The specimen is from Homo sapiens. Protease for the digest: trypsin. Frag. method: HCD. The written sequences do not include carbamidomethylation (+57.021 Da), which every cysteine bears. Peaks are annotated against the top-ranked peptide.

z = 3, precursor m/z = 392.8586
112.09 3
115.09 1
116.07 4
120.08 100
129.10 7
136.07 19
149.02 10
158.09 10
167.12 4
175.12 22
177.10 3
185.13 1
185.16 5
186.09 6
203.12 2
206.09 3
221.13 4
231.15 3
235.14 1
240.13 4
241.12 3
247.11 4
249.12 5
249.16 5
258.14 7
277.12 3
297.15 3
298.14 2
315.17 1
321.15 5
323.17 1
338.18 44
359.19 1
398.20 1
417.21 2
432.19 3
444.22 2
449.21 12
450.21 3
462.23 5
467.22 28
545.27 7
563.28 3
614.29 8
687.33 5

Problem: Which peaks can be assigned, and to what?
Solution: 112.09 is imm. R-NH3, 120.08 is imm. F, 136.07 is imm. Y, 158.09 is y1-NH3, 175.12 is y1, 221.13 is internal-FT-CO, 240.13 is b2-H2O, 241.12 is b2-NH3, 249.12 is internal-FT, 258.14 is b2, 277.12 is internal-FE, 297.15 is b3-H2O, 298.14 is b3-NH3, 315.17 is b3, 321.15 is y2-NH3, 338.18 is y2, 444.22 is b4-H2O, 449.21 is y3-H2O, 462.23 is b4, 467.22 is y3, 545.27 is b5-H2O, 563.28 is b5, 614.29 is y4

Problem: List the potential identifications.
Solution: KEGFTFEYR (99%)